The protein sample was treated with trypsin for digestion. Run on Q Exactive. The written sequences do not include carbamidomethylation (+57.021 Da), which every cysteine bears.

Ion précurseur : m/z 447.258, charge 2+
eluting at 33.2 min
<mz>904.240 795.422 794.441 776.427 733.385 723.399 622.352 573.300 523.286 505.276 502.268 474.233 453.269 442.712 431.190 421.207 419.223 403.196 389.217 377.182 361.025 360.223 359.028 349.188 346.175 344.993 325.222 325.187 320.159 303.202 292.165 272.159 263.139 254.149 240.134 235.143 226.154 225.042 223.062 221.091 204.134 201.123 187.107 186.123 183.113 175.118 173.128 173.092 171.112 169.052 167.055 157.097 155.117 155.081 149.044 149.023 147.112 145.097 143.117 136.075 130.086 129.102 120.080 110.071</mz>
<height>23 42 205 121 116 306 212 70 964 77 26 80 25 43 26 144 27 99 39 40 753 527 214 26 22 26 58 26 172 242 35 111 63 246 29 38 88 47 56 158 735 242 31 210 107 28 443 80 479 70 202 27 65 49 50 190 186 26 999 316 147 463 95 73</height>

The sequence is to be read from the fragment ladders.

The precursor sits at m/z 447.258 with charge 2+, so the neutral mass is 892.501 Da.

y series | from C-terminus | start H2O + H+ (19.018):
y1 147.112: +128.094 = K
y2 204.134: +57.022 = G
y3 303.202: +99.068 = V
y4 360.223: +57.021 = G
y5 523.286: +163.063 = Y
y6 622.352: +99.066 = V
y7 723.399: +101.047 = T
y8 794.441: +71.042 = A
Between the last y ion and the whole peptide (MH+): 99.07 = V

For the b series, read from the N-terminus and start from a proton (1.007):
b2 171.112: +170.105 = a gap consistent with A + V, or G + L/I
b3 272.159: +101.047 = T

The match is VATVYGVGK (calculated mass 892.502 Da).

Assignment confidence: 99%
Fragment ions:
143.117  a2
523.286  y5
204.134  y2
360.223  y4
171.112  b2
129.102  y1-H2O
173.128  internal TV-CO
136.075  immonium Y
723.399  y7
254.149  b3-H2O
201.123  internal TV
303.202  y3
622.352  y6
186.123  y2-H2O
794.441  y8
147.112  y1
320.159  internal VYG
221.091  internal YG
130.086  y1-NH3
421.207  internal TVYG
776.427  y8-H2O
272.159  b3
183.113  internal TV-H2O
173.092  internal AT
573.300  b6-H2O
263.139  internal VY
155.081  internal AT-H2O
377.182  internal YGVG
235.143  internal VY-CO
187.107  y2-NH3
157.097  internal GV
145.097  internal AT-CO